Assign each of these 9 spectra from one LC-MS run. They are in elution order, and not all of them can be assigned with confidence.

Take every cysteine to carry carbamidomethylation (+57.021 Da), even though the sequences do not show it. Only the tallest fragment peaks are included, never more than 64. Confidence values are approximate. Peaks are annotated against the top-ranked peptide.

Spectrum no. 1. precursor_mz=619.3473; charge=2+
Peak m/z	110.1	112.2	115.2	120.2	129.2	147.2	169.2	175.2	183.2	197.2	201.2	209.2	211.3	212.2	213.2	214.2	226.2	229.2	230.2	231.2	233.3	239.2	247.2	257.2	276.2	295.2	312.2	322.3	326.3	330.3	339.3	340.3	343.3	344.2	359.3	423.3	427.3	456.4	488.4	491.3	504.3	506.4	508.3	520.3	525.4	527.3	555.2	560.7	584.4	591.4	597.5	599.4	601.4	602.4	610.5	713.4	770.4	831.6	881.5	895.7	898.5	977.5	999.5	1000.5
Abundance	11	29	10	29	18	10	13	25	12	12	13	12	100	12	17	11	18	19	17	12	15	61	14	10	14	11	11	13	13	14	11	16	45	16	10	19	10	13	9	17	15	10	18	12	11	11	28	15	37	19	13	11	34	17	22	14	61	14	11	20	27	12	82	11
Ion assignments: y1 +R (175.2), y3 +PA (343.3), y4 +I (456.4), y5 +A (527.3), y6 +G (584.4), y7 +E (713.4), y8 +G (770.4), y9 +Q (898.5), y10 +T (999.5), b2 +[+26.0157]-VL (239.2), b3 +T (340.3), b5 +QG (525.4), b9 (895.7), y3-NH3 (326.3), y9-NH3 (881.5), b3-H2O (322.3), b5-NH3 (508.3), a2 (211.3), a3 (312.2), p-H2O²⁺ (610.5), y10 iso1 (1000.5)
Rank 1: [+26.0157]-VLTQGEGAIPAR
ID confidence: moderate

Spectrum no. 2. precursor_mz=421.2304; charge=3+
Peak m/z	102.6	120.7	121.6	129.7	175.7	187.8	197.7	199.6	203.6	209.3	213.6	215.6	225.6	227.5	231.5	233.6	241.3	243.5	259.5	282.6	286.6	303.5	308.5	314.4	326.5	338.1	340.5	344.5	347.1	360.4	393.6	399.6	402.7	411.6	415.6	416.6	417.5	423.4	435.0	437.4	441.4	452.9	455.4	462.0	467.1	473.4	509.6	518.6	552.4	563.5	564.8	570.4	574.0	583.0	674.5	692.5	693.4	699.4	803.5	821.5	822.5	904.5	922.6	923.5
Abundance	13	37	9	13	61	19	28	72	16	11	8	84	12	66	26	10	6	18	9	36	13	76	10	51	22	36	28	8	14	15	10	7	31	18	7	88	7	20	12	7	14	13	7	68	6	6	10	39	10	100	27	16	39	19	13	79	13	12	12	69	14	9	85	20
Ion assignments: y2 +KR (303.5), y3 +I (416.6), y4 +F (563.5), y4²⁺ (282.6), y5 +E (692.5), y5²⁺ (347.1), y6 +E (821.5), y6²⁺ (411.6), y7 +T (922.6), y7²⁺ (462.0), y7³⁺ (308.5), y8²⁺ +L (518.6), y9²⁺ +E (583.0), b2 +PE (227.5), b3 +L (340.5), b4 +T (441.4), b5 +E (570.4), b6 +E (699.4), y3-NH3 (399.6), y8-H2O²⁺ (509.6), b4-H2O (423.4), b5-H2O (552.4), y3 iso1 (417.5), y5 iso1 (693.4), y6 iso1 (822.5), y7 iso1 (923.5)
Rank 1: PELTEEFIKR
ID confidence: very strong
Molecular formula: C57H92N14O18
Error: -1.6 ppm
Intensity explained: 54%

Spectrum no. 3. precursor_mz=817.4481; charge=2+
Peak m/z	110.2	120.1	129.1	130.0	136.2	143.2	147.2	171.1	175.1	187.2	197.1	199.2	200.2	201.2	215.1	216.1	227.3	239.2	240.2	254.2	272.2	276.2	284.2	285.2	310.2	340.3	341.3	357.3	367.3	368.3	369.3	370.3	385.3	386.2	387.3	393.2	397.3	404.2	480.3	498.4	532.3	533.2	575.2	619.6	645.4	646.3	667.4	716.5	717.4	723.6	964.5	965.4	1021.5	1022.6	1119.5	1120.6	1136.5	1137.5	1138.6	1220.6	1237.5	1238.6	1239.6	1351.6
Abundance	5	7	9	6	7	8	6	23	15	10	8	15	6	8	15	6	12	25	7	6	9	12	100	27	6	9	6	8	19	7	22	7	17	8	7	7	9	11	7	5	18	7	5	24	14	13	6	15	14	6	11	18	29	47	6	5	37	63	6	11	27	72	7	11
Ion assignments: y1 +R (175.1), y2 +T (276.2), y3 +Q (404.2), y4 +Q (532.3), y5 +L (645.4), y6 +A (716.5), y8 +FT (964.5), y9 +G (1021.5), y10 +N[+0.9840] (1136.5), y11 +T (1237.5), y11²⁺ (619.6), b2 +IG (171.1), b3 +I (284.2), b4 +I (397.3), b5 +T (498.4), y10-NH3 (1119.5), y11-NH3 (1220.6), y13-H2O²⁺ (723.6), b5-H2O (480.3), a2 (143.2), a4 (369.3), imm(F) (120.1), y4 iso1 (533.2)
Rank 1: IGIITN[+0.9840]GFTALQQTR
ID confidence: moderate
Alternatives: IGIITNGFTALQ[+0.9840]QTR [very weak]

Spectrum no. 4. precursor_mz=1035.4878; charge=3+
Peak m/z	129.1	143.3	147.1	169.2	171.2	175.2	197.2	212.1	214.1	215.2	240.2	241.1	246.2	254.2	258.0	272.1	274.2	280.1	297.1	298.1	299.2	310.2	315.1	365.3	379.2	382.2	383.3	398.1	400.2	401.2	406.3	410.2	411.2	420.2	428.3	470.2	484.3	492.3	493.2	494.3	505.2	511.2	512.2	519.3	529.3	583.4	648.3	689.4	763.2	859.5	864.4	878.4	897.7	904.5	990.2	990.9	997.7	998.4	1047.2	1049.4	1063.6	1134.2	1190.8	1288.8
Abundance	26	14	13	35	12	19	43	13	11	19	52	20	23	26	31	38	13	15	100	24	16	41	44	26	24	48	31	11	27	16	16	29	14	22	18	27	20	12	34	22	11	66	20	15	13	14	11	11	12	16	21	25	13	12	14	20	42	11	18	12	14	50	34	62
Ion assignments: y1 +R (175.2), y2 +A (246.2), y3 +C (406.3), y4 +V (505.2), y5 +E[+14.0157] (648.3), y7 +TE (878.4), y9 +GK (1063.6), y12²⁺ +NEA (689.4), y16²⁺ (904.5), y18²⁺ +GE (997.7), y20²⁺ +CI (1134.2), y21²⁺ +L (1190.8), y23²⁺ +PV (1288.8), y23³⁺ (859.5), b2 +EQ (258.0), b3 +G (315.1), b4 +L (428.3), b5 +T (529.3), b9 (998.4), b16²⁺ (864.4), b2-H2O (240.2), b3-H2O (297.1), b4-H2O (410.2), b5-H2O (511.2), a4 (400.2), b5-H2O iso1 (512.2)
Rank 1: EQGLTPVLCIGETEAENEAGKTEE[+14.0157]VCAR
ID confidence: weak
Alternatives: EQGLTPVLCIGETEAENE[+14.0157]AGKTEEVCAR [very weak]; EQGLTPVLCIGETEAENEAGK[+14.0157]TEEVCAR [very weak]

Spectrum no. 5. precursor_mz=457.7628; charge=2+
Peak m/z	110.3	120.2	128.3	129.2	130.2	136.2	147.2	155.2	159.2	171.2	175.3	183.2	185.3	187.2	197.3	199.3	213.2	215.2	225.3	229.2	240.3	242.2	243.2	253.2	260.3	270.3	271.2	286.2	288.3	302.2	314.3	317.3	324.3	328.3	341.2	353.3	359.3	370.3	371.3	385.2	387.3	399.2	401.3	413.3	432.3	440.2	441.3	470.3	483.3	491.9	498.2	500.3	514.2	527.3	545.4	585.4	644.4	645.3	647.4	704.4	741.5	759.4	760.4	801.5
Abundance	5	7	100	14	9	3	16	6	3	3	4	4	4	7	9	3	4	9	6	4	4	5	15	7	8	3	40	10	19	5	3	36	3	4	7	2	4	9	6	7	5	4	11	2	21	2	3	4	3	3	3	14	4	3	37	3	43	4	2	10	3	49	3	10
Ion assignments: y1 +K (147.2), y2 +L (260.3), y3 +G (317.3), y4 +D (432.3), y5 +L (545.4), y6 +V (644.4), y7 +D (759.4), b2 +[+42.0106]-LD (271.2), b3 +V (370.3), b4 +L (483.3), y5-H2O (527.3), y7-H2O (741.5), b2-H2O (253.2), a1 (128.3), a2 or y2-NH3 (243.2), y6 iso1 (645.3), y7 iso1 (760.4)
Rank 1: [+42.0106]-LDVLDGLK
ID confidence: moderate

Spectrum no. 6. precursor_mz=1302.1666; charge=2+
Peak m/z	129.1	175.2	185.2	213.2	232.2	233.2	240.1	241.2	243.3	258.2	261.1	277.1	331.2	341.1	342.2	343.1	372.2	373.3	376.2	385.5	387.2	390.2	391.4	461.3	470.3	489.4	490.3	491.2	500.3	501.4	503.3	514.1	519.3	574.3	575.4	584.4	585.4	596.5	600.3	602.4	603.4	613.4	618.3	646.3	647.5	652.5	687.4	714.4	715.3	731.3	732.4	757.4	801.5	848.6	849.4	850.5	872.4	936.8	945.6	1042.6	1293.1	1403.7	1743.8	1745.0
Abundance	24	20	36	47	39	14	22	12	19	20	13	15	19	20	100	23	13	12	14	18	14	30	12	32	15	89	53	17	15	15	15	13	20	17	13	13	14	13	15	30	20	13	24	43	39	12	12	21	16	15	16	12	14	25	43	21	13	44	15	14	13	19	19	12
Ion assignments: y1 +R (175.2), y2 +G (232.2), y3 +V (331.2), y6 +LMA (646.3), y8 +SD (848.6), y16 (1743.8), y16²⁺ (872.4), y17²⁺ +K (936.8), b2 +IV (213.2), b3 +E (342.2), b4 +F (489.4), b5 +I (602.4), b6 +E (731.3), y9-H2O (945.6), y14-H2O²⁺ (757.4), b5-H2O (584.4), b6-NH3 (714.4), a2 (185.2), a4 (461.3), a5 (574.3)
Rank 1: IVEFIEKPDEPQTLDSDLMAVGR at M+1
ID confidence: strong
Molecular formula: C114H184N28O39S
Intensity explained: 45%

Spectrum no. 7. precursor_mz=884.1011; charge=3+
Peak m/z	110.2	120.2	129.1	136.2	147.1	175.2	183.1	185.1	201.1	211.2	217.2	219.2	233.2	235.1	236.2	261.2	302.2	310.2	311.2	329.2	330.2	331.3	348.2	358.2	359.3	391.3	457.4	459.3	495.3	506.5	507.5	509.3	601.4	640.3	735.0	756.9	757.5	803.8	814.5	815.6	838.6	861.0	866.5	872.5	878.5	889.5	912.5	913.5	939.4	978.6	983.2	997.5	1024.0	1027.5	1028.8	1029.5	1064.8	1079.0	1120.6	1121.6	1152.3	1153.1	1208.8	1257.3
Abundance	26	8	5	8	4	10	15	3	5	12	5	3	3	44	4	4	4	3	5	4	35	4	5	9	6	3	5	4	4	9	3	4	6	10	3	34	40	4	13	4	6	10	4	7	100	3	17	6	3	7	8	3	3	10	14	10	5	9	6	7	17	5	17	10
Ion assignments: none
Rank 1: no confident match

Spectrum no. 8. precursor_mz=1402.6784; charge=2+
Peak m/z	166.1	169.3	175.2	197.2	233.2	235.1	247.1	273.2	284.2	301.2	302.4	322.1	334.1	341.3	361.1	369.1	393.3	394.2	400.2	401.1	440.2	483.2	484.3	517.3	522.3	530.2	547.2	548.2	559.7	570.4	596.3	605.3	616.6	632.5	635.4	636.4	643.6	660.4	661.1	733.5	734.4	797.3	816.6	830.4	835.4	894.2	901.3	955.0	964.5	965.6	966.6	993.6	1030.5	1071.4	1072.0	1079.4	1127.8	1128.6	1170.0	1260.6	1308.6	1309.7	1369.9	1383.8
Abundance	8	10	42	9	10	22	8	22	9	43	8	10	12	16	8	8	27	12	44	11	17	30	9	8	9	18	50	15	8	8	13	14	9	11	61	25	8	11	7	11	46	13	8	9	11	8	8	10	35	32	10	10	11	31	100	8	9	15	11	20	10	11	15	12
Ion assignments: y1 +R (175.2), y2 +F (322.1), y3 +A (393.3), y4 +E (522.3), y5 +L (635.4), y8 +ITD (964.5), y9 +D (1079.4), y11 +KT (1308.6), y18²⁺ (1072.0), b2 +NW (301.2), b3 +V (400.2), b4 +M[+15.9949] (547.2), b5 +I (660.4), b8 +PHV (993.6), b2-NH3 (284.2), b4-NH3 (530.2), a2 (273.2), b3 iso1 (401.1), b4 iso1 (548.2), y5 iso1 (636.4)
Rank 1: NWVM[+15.9949]IPHVTHFDKTDITDLEAFR at M+3
ID confidence: strong
Molecular formula: C127H189N33O37S
Intensity explained: 50%

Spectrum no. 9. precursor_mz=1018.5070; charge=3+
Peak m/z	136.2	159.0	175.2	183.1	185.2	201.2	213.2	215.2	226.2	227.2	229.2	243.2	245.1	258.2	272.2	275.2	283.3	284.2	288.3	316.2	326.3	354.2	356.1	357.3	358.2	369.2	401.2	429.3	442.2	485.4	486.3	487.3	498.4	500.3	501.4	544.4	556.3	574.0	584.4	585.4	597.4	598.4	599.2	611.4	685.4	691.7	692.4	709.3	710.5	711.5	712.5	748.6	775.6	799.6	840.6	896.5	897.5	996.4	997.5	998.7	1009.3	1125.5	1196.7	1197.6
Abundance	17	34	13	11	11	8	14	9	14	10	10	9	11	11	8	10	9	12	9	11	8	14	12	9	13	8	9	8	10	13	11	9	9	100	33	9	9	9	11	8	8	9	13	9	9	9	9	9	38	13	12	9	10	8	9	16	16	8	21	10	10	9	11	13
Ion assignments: y2 +QK (275.2), y4 +PQ (500.3), y6 +PI (710.5), y8 +GE (896.5), y9 +T (997.5), b6 (597.4), b11 (1125.5), b12 +A (1196.7), b14²⁺ +WL (748.6), y2-NH3 (258.2), b7-H2O or y6-H2O (692.4), imm(W) (159.0), y4 iso1 (501.4), y6 iso1 (711.5)
Rank 1: VPVDGEITQGEAWLDEAMLTGEPIPQQK at M+2
ID confidence: strong
Molecular formula: C134H211N33O46S
Intensity explained: 38%

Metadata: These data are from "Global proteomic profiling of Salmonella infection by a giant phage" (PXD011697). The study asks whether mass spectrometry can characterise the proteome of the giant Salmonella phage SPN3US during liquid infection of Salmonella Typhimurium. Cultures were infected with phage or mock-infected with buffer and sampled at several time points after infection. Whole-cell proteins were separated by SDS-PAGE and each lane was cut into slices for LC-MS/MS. Experimental condition: organism: Salmonella enterica serovar Typhimurium; material: cells; medium: M9CA medium with glucose. Digest: trypsin. For these measurements the instrument was Orbitrap Fusion Lumos. MS2 resolution: low (0.5 m/z tolerance).